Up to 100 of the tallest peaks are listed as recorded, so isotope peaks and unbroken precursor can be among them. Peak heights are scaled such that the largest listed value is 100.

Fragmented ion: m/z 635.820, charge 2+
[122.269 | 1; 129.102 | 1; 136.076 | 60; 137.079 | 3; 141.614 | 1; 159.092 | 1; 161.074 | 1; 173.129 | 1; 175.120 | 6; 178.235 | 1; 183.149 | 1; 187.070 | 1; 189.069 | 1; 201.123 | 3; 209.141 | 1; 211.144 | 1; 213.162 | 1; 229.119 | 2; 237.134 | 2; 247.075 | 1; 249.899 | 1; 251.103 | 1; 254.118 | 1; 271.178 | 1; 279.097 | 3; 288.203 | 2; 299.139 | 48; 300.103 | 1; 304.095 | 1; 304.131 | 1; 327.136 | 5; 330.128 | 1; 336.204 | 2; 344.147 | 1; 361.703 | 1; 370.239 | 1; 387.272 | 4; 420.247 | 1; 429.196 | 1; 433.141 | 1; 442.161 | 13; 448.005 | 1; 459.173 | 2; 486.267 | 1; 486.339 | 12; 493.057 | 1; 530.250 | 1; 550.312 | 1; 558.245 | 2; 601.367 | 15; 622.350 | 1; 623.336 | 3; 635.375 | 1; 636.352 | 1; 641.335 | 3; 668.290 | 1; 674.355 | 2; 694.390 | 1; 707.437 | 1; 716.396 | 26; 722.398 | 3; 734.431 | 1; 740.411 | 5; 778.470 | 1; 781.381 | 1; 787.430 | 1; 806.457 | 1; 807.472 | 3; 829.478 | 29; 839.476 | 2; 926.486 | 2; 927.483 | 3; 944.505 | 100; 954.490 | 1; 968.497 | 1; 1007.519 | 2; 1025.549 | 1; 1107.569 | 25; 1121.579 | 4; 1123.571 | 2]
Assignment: YYDLDDVVIR
Match probability: 0.99
Calculated mass: 1269.6241 Da; Share of listed intensity explained: 85%; Bonds covered: 9 of 9; From protein: Acidic fibroblast growth factor intracellular-binding protein (LOC113498704, A0A7E5W1W9); Order taken from the database: none
Fragment assignments:
  944.51 y8
  136.08 immonium Y
  299.14 a2
  829.48 y7
  716.40 y6
  1107.57 y9
  601.37 y5
  442.16 b3
  486.34 y4
  175.12 y1
  327.14 b2
  387.27 y3
  137.08 immonium Y isotope
  201.12 internal-DL-CO
  927.48 y8-NH3
  279.10 internal-YD
  229.12 internal-DL
  288.20 y2
  459.17 internal-DLDD
  271.18 y2-NH3
  429.20 internal-DDVV
  344.15 internal-DLD
  251.10 internal-YD-CO
  330.13 internal-DDV
  213.16 internal-VI

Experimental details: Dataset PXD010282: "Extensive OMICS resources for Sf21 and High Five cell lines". Species listed for the study: Spodoptera frugiperda and Trichoplusia ni. Sample conditions: strain: High Five; material: cells; extract: tryptic peptides, high pH reversed-phase prefractionated; method: MaxQuant Andromeda peak list, HCD FTMS. enzyme=trypsin. Peaks come from MaxQuant's processed lists, in which most multiply charged fragments are given as 1+.